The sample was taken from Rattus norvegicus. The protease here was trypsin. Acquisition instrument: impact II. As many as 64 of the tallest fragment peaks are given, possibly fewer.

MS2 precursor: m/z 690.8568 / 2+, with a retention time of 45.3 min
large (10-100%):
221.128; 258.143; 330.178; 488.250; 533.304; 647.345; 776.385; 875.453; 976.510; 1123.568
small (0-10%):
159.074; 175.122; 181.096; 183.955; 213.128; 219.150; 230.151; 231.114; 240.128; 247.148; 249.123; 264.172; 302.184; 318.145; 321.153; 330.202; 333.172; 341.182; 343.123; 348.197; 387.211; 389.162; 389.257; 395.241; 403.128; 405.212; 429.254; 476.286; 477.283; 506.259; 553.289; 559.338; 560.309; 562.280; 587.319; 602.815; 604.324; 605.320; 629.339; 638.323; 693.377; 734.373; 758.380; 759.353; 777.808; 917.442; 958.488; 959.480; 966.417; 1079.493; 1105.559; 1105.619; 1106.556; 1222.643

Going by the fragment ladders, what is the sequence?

The precursor sits at m/z 690.8568 with charge 2+, so the neutral mass is 1379.699 Da.

y ladder, read from the C-terminal end, beginning with water plus a proton (19.018):
y1 175.122: +156.104 = R
y3 389.257: +214.135 = a gap, perhaps L/I + T
y4 476.286: +87.029 = S
y5 533.304: +57.018 = G
y6 647.345: +114.041 = N
y7 776.385: +129.040 = E
y8 875.453: +99.068 = V
y9 976.510: +101.057 = T
y10 1123.568: +147.058 = F
y11 1222.643: +99.075 = V
Interval from the last y ion to the full peptide (MH+): 158.06 = a gap, perhaps A + S, or G + T

b series, read from the N-terminus, starting from a proton (1.007):
b2 159.074: +158.067 = a gap, perhaps A + S, or G + T
b3 258.143: +99.069 = V
b4 405.212: +147.069 = F
b5 506.259: +101.047 = T
b6 605.320: +99.061 = V
b7 734.373: +129.053 = E

Partial sequence: (158.067 Da)VFTVENGS(214.135 Da)R.

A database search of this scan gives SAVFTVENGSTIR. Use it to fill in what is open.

158.067 Da is SA, whose residues add up to 158.069.
214.135 Da is TI, whose residues add up to 214.132.
Its calculated mass is 1379.704 Da, and the precursor gives 1379.699.

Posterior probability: 0.99
Fragment ions:
| m/z | ion |
|---|---|
| 976.510 | y9 |
| 776.385 | y7 |
| 875.453 | y8 |
| 1123.568 | y10 |
| 647.345 | y6 |
| 258.143 | b3 |
| 488.250 | b5-H2O |
| 533.304 | y5 |
| 221.128 | int(FT-CO) |
| 506.259 | b5 |
| 587.319 | b6-H2O |
| 405.212 | b4 |
| 249.123 | int(FT) |
| 959.480 | y9-NH3 |
| 231.114 | int(FT-H2O) |
| 1106.556 | y10-NH3 |
| 758.380 | y7-H2O |
| 958.488 | y9-H2O |
| 1222.643 | y11 |
| 605.320 | b6 |
| 562.280 | y10²⁺ |
| 389.257 | y3 |
| 759.353 | y7-NH3 |
| 159.074 | b2 |
| 230.151 | a3 |
| 602.815 | y11-H2O²⁺ |
| 553.289 | y10-H2O²⁺ |
| 629.339 | y6-H2O |
| 734.373 | b7 |
| 476.286 | y4 |
| 175.122 | y1 |
| 1105.559 | y10-H2O |